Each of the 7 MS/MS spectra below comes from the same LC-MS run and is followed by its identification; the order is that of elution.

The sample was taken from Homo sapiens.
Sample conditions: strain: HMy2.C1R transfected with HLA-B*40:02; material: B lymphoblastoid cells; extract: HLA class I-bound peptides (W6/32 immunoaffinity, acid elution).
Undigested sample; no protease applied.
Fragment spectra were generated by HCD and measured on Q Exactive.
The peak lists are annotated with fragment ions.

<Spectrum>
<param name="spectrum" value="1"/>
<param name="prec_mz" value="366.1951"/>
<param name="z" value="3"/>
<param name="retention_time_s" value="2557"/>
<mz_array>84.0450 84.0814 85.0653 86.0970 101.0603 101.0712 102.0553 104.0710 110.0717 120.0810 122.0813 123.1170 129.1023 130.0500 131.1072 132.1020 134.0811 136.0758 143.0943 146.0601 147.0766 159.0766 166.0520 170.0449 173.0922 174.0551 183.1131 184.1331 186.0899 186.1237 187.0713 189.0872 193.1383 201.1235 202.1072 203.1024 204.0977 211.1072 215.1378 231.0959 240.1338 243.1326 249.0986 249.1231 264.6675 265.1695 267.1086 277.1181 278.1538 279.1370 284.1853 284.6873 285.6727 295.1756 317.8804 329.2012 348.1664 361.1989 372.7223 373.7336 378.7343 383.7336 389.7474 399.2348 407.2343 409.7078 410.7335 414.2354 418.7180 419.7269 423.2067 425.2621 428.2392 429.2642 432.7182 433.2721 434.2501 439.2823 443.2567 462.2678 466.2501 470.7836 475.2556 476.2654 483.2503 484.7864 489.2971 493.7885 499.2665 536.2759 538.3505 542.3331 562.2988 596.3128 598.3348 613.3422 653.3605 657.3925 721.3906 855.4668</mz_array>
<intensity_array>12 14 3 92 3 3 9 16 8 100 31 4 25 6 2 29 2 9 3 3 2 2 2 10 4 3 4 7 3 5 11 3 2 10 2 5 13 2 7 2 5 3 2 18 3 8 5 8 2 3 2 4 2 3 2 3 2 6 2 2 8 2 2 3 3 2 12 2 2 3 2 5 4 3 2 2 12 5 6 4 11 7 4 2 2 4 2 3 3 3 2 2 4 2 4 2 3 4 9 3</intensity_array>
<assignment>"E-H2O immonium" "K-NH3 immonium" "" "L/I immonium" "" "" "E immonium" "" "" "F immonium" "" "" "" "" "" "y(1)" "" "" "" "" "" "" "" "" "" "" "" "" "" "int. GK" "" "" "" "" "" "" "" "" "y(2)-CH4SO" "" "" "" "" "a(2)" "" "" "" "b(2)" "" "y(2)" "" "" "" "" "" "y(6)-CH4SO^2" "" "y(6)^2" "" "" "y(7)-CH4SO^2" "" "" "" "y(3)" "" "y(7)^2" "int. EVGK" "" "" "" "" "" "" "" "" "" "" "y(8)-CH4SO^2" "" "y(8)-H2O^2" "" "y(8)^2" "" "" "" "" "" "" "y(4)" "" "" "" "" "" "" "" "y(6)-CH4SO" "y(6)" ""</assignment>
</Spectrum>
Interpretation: FEVGKEKM(+15.99)L (near certain, 99%)
Protein's organism: Homo sapiens | Stretches of unproven order: G4-K5

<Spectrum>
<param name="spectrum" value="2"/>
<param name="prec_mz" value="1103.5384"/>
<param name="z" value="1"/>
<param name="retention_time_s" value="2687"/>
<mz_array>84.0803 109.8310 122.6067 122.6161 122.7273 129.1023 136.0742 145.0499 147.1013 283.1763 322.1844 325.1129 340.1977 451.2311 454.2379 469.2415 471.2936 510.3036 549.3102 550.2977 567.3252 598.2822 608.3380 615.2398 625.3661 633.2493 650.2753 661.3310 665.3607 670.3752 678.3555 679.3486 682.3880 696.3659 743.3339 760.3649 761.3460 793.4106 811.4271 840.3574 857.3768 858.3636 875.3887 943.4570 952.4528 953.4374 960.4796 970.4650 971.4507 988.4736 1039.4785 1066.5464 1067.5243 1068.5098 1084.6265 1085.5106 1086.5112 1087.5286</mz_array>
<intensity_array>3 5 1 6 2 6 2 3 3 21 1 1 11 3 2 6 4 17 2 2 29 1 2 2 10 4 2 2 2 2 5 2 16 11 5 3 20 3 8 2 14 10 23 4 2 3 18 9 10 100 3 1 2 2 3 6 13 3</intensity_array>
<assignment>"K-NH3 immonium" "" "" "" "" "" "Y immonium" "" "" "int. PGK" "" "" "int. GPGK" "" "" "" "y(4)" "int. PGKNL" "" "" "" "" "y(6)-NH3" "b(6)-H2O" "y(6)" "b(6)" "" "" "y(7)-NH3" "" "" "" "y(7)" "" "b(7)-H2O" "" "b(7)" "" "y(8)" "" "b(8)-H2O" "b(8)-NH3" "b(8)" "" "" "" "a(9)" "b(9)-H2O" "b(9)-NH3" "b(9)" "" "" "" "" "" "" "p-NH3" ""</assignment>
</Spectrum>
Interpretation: YEEGPGKNLP (near certain, 99%)
Protein's organism: Homo sapiens | Stretches of unproven order: Y1-E2, P5-G6

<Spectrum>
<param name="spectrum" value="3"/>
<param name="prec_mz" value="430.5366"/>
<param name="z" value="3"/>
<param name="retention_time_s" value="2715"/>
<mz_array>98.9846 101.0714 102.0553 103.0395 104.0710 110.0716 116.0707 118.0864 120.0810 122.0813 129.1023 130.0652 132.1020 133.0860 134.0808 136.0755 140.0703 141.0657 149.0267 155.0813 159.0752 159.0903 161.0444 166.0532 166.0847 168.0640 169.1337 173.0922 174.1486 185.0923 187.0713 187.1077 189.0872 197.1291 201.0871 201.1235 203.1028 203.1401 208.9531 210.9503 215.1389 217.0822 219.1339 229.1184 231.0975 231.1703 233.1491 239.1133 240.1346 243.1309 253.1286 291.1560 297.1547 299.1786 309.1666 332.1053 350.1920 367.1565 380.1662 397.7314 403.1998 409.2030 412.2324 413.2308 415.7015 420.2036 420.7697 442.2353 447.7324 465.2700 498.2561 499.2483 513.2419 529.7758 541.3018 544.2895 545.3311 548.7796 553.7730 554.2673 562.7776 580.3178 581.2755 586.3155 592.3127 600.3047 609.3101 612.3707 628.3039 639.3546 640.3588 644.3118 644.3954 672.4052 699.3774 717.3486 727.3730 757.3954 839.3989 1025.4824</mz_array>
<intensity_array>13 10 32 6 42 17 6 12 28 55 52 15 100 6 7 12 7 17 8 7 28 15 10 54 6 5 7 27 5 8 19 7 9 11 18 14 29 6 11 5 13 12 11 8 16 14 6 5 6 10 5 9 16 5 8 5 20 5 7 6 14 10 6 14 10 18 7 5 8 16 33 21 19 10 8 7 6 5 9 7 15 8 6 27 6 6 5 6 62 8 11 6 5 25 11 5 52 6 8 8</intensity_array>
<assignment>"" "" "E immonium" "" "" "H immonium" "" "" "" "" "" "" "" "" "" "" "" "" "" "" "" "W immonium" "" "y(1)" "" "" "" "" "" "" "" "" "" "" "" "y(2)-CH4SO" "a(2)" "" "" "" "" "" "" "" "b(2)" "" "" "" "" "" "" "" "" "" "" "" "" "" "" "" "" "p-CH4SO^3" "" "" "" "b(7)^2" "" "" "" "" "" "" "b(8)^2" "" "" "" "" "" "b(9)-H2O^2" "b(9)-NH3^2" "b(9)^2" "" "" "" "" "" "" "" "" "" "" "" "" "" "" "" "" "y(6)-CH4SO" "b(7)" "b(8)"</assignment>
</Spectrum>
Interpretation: TETHVRDWVM(+15.99) (very likely, 90%)
Protein's organism: Homo sapiens | Stretches of unproven order: T1-E2, T3-D7

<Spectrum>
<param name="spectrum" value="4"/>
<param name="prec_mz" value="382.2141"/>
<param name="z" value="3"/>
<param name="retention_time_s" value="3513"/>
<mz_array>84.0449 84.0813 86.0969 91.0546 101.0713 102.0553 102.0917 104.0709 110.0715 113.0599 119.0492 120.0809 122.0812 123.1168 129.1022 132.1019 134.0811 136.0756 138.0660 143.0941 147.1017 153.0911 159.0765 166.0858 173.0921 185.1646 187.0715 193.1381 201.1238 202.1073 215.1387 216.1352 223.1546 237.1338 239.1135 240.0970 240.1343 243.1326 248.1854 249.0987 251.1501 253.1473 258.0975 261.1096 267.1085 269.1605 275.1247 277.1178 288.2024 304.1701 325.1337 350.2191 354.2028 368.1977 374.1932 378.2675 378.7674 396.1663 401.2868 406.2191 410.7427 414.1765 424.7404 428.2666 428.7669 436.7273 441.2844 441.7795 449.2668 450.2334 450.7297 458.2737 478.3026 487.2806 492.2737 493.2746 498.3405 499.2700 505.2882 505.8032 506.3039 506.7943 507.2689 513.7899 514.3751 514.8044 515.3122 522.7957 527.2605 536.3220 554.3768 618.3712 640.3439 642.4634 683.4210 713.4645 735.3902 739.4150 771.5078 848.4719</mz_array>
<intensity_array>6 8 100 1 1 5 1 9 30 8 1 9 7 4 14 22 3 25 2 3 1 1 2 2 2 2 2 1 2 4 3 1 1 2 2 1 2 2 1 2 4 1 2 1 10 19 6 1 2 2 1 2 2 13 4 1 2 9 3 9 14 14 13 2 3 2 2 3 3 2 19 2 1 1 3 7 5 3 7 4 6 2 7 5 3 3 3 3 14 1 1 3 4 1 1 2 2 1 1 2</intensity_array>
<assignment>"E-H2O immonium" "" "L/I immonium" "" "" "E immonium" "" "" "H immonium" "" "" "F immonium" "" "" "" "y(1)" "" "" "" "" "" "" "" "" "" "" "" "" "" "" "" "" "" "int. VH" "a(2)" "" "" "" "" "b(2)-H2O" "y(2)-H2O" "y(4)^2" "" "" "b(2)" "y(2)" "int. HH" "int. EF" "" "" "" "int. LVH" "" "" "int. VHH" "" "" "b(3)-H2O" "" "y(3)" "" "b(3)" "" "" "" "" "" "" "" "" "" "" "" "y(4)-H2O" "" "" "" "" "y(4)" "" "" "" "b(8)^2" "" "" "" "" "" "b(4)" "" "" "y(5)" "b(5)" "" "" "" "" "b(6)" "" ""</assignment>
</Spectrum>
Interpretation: HEFLLVHHL (near certain, 99%)
Protein's organism: Homo sapiens | Stretches of unproven order: H1-E2

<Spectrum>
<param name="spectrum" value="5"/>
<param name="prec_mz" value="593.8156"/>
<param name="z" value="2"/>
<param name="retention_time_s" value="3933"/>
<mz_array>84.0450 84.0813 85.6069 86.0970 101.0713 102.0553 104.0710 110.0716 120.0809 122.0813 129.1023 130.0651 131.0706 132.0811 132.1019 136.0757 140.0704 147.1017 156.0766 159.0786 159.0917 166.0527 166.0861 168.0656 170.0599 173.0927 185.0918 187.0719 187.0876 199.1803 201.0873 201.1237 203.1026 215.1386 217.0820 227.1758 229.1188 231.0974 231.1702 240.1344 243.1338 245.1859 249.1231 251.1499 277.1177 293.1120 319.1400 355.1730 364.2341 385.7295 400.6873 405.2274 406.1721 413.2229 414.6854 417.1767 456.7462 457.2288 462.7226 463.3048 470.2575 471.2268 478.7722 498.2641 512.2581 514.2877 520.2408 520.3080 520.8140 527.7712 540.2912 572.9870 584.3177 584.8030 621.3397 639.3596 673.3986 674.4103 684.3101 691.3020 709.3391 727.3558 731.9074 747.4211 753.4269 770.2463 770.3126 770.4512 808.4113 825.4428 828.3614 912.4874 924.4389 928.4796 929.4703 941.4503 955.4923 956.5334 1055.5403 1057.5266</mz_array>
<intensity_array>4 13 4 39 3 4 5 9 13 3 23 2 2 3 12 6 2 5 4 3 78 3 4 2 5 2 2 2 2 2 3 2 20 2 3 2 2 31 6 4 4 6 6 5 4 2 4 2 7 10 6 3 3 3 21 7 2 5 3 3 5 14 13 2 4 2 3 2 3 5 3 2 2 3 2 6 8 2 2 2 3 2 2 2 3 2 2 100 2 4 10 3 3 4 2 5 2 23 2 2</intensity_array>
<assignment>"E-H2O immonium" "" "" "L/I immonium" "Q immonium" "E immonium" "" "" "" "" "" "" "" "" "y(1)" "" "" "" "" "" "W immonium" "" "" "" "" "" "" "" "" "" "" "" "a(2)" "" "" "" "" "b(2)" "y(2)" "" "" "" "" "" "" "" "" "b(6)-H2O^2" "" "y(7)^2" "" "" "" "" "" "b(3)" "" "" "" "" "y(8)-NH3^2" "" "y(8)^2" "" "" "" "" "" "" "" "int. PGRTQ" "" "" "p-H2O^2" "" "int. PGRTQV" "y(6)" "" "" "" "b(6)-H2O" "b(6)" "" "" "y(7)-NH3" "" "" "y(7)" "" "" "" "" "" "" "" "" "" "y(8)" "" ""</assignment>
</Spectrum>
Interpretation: TEWPGRTQVL (near certain, 99%)
Protein's organism: Homo sapiens | Stretches of unproven order: T1-E2, G5-R6, T7-Q8

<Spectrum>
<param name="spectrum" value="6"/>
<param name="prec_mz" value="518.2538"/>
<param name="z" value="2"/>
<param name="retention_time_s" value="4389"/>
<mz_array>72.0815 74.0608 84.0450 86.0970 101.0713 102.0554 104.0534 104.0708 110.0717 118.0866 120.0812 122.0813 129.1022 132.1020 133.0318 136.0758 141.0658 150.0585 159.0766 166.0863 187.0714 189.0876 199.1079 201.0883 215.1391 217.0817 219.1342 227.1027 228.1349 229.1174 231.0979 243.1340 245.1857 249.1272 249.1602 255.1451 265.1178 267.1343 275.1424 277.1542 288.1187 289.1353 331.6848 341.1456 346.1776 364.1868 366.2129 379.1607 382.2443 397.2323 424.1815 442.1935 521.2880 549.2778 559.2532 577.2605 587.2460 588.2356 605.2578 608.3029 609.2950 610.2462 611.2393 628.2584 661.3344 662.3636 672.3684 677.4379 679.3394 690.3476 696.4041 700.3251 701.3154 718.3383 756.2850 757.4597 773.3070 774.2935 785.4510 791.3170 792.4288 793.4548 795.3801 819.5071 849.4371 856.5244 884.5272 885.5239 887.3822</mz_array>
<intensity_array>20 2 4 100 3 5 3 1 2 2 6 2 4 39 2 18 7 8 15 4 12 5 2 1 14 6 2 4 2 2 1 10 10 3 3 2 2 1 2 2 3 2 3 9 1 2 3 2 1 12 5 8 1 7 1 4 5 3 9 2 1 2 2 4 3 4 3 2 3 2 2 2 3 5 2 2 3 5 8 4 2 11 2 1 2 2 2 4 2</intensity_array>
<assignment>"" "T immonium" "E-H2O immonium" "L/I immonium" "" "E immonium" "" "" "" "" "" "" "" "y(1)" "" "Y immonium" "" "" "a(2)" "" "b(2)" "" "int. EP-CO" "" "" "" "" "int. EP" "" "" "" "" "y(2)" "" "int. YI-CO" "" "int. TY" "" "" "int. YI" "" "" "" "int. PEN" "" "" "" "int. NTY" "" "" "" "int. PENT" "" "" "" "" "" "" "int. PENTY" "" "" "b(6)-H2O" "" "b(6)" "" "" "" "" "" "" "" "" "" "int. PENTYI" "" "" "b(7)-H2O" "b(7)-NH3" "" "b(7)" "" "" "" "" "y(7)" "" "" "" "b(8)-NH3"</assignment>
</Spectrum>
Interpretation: GEPENTYIL (very likely, 90%)
Protein's organism: Homo sapiens | Stretches of unproven order: G1-E2, P3-T6

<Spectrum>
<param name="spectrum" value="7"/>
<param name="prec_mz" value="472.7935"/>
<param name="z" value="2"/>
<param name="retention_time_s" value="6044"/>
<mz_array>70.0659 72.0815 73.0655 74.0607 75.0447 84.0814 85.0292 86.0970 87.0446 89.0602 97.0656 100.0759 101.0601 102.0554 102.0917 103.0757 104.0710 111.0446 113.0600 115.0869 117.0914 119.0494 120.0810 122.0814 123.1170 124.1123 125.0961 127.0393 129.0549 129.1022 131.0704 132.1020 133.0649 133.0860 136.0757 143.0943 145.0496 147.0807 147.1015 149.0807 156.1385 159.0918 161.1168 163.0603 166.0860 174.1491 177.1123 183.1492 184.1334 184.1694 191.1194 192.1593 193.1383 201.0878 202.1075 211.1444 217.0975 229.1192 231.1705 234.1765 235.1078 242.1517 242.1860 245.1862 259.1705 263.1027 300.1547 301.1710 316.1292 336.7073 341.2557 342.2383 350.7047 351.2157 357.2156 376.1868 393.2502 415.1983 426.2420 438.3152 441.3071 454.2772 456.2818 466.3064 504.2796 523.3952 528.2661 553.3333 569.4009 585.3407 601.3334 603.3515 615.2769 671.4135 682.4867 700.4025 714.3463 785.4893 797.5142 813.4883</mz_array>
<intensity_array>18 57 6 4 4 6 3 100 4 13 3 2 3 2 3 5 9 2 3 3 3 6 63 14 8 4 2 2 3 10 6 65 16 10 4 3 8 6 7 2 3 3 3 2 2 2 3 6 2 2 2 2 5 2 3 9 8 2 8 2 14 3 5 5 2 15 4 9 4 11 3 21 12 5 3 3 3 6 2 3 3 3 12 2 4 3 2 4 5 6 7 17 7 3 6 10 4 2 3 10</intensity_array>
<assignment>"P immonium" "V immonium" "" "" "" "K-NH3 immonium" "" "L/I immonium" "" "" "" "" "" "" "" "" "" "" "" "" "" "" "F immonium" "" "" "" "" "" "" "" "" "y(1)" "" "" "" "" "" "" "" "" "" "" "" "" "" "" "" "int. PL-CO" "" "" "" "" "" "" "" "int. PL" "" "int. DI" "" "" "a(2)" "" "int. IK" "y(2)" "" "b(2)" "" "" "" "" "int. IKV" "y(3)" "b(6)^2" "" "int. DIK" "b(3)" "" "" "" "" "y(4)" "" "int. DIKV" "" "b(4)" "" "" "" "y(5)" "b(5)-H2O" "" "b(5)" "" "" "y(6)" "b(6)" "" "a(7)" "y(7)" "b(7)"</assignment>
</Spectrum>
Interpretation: FDIKVPLL (near certain, 99%)
Protein's organism: Homo sapiens | Stretches of unproven order: none